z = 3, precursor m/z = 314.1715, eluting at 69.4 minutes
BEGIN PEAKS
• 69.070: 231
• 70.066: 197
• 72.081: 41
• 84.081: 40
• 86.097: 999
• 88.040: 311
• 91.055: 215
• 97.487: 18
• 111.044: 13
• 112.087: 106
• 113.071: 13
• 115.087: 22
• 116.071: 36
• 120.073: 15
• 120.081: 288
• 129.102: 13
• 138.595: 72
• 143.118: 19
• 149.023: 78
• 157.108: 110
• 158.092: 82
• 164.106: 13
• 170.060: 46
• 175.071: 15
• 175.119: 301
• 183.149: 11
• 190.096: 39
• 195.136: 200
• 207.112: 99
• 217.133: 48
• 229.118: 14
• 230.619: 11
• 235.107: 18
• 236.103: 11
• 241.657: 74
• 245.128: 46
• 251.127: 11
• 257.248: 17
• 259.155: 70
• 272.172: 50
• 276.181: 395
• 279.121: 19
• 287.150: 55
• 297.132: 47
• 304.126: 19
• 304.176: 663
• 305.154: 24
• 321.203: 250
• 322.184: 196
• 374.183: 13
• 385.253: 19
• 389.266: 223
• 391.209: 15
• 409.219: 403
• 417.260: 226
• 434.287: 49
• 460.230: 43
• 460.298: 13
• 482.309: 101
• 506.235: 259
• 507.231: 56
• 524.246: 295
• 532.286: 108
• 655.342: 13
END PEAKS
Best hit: RFIDSFR
Conf.: 99%
Could also be: -
Modifications: none
Elemental formula: C43H65N13O11
Matched intensity: 69%
Backbone bonds with an ion: 5 of 6
Neutral mass: 939.493 Da
Peak annotations: L/I immonium 86.10 | D immonium 88.04 | R-NH3 immonium 112.09 | F immonium 120.08 | y(1)-H2O 157.11 | y(1)-NH3 158.09 | y(1) 175.12 | internal-SF-CO 207.11 | internal-ID 229.12 | internal-SF 235.11 | a(2) 276.18 | b(2)-NH3 287.15 | b(2) 304.18 | y(2) 322.18 | a(3) 389.27 | y(3)-H2O 391.21 | y(3) 409.22 | b(3) 417.26 | y(4)-H2O 506.24 | y(4) 524.25 | b(4) 532.29

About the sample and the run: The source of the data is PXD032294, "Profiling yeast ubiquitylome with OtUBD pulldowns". The sample was taken from Saccharomyces cerevisiae. Digestion of the proteins employed trypsin. The mass spectrometer was Q Exactive.